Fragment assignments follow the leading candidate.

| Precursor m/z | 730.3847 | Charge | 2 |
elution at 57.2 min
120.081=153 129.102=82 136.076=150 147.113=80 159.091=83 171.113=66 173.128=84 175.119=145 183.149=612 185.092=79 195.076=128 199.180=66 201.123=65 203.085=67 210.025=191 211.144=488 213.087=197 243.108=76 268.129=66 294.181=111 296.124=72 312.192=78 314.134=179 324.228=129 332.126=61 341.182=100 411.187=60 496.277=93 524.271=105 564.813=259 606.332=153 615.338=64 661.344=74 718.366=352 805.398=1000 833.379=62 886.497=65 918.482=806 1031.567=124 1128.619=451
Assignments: y1 +R = 175.12, y6 = 661.34, y7 +G = 718.37, y8 +S = 805.40, y9 +I = 918.48, y10 +I = 1031.57, y11 +P = 1128.62, y11(2+) = 564.81, y12(2+) +T = 615.34, y12-H2O(2+) = 606.33, b2-H2O = 213.09, b3-H2O = 314.13, b4-H2O = 411.19, b5-H2O = 524.27, int IS-CO = 173.13, int PI-CO = 183.15, int IS = 201.12, int PI = 211.14, int TPI-H2O = 294.18, int TPI = 312.19, int PII = 324.23
Top hit: ETTPIISGGMNALR
Probability: 99%
Close rivals: none
Error: +3.3 ppm

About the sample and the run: The peptides come from proteins digested with trypsin. Fragment spectra were generated by HCD and measured on Q Exactive.